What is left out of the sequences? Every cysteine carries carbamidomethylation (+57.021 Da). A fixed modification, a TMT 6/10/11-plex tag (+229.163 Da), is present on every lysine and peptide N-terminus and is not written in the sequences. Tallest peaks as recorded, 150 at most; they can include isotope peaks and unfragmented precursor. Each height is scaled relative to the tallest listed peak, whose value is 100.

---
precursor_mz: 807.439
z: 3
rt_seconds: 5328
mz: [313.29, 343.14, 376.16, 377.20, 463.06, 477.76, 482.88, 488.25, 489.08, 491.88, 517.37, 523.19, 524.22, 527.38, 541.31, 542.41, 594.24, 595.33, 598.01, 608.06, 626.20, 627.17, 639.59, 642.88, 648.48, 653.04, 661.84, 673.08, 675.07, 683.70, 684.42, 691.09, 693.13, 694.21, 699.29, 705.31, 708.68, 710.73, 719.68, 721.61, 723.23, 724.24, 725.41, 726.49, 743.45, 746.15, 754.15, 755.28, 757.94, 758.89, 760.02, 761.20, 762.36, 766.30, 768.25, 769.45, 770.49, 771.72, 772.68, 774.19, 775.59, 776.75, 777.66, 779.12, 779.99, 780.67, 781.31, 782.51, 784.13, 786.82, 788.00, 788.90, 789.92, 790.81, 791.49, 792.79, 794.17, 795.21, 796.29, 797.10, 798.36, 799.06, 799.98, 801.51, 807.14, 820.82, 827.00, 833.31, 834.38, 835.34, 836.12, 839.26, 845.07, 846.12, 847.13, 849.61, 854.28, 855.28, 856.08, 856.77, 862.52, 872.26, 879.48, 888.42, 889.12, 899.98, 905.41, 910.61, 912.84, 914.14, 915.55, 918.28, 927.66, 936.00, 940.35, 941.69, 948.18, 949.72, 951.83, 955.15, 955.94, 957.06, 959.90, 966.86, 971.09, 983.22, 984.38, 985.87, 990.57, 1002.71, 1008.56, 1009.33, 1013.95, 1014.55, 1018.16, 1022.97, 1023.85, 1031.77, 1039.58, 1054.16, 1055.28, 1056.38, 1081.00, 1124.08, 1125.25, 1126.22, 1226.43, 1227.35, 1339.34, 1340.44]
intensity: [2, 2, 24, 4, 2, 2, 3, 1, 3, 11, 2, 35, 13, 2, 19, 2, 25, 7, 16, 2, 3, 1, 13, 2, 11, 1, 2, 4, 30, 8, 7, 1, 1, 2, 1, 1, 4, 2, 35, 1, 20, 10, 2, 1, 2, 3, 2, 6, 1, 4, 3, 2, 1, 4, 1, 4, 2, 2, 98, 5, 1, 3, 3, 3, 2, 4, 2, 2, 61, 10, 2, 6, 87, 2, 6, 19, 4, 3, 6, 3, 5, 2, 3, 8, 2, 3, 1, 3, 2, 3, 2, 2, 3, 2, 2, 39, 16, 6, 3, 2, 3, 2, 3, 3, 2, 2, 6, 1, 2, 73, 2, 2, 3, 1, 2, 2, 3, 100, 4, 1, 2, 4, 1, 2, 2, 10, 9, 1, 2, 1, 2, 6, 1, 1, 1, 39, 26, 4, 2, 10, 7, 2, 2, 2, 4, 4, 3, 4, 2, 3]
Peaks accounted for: y1 +K at 376.16; y2 +F at 523.19; y3 +A at 594.24; y4 +E at 723.23; y5 +M at 854.28; y6 +E at 983.22; y9 +TAA at 1226.43; b7^2 at 491.88; b8^2 +V at 541.31; b9^2 +L at 598.01; b10^2 +T at 648.48; b11^2 +A at 683.70; b13^2 +AE at 784.13; b14^2 +M at 849.61; b15^2 +E at 914.14; b16^2 +A at 949.72; b17^2 +F at 1022.97; b11-18^2 or b11-17^2 at 675.07; y11^2 or b12^2 at 719.68; p-18^3 at 801.51; y1 M+1 at 377.20; y2 M+1 at 524.22; y3 M+1 at 595.33; y4 M+1 at 724.24; y5 M+1 at 855.28
Rank 1: LPNFGSHVLTAAEMEAFK
Certainty: near certain, 99%
Modified residues: only the fixed ones
Theoretical neutral mass: 2419.2975 Da
Cleavages seen: 11 of 17
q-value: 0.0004
Protein match: GTPase-activating protein and VPS9 domain-containing protein 1 (Gapvd1, Q6PAR5)
Residues: 871-888
Species: Mus musculus
Measured neutral mass: 2419.295 Da

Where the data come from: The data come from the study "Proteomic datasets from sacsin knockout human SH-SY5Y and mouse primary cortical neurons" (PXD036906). Source species: Mus musculus. The protease used was trypsin. Frag. method: CID. MS2 resolution: low (0.5 m/z tolerance).